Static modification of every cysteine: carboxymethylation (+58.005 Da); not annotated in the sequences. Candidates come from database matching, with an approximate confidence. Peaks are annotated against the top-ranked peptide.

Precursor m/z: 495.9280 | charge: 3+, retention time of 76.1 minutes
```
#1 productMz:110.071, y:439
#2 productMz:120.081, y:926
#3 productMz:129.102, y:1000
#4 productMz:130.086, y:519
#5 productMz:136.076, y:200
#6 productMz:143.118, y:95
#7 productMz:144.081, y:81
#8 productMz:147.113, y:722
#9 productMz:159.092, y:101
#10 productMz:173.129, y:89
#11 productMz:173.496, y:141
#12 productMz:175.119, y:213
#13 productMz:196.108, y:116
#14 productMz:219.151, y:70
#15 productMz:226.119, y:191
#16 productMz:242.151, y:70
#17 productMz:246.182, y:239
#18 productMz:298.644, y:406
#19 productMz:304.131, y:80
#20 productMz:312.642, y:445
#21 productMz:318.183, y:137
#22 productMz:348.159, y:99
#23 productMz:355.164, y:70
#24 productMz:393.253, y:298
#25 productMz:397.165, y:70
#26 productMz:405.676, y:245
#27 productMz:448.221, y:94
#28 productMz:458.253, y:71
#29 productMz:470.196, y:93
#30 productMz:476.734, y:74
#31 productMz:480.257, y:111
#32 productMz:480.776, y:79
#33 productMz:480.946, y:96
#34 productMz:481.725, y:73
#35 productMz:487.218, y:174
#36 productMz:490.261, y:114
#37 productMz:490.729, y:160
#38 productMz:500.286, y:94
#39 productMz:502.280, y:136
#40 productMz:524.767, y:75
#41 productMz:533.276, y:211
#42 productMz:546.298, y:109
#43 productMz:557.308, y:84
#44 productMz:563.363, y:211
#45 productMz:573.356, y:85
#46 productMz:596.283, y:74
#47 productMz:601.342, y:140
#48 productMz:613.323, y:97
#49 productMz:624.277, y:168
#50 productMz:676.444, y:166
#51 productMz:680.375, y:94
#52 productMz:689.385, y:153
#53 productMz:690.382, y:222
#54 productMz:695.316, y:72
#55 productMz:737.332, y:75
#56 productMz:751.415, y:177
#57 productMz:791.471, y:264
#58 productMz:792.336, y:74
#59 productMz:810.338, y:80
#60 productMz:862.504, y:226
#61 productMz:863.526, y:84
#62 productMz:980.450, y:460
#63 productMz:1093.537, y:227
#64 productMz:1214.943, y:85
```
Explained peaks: 147.113 is y1 +K, 246.182 is y2 +V, 393.253 is y3 +F, 563.363 is y5 +GI, 676.444 is y6 +L, 791.471 is y7 +D, 862.504 is y8 +A, 500.286 is y9++ +H, 557.308 is y10++ +N, 487.218 is b4, 624.277 is b5 +H, 312.642 is b5++, 695.316 is b6 +A, 348.159 is b6++, 810.338 is b7 +D, 405.676 is b7++, 980.450 is b9 +LG, 490.729 is b9++, 1093.537 is b10 +I, 129.102 is y1-H2O, 130.086 is y1-NH3, 613.323 is y11-NH3++, 226.119 is b2-H2O, 355.164 is b3-H2O, 470.196 is b4-NH3, 304.131 is b5-NH3++, 792.336 is b7-H2O, 397.165 is b7-NH3++, 481.725 is b9-H2O++, 596.283 is a5, 490.261 is precursor-NH3+++, 318.183 is int(GIF), 110.071 is immonium H, 120.081 is immonium F
Best match: (fo)-SKENHADLGIFVK - 90%
Modifications: formylation on the N-terminus | Precursor error: -0.1 ppm | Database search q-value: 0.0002 | Protein match: Partitioning defective 3 homolog (PARD3, Q8TEW0) | Neutral mass: 1484.762 Da

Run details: The material is from Homo sapiens. Sample details: material: immortalized podocytes, streptavidin pulldown; treatment: BioID bait Cdc42; genotype: wild type. Proteolytic enzyme: trypsin. The spectra were recorded on Orbitrap Fusion.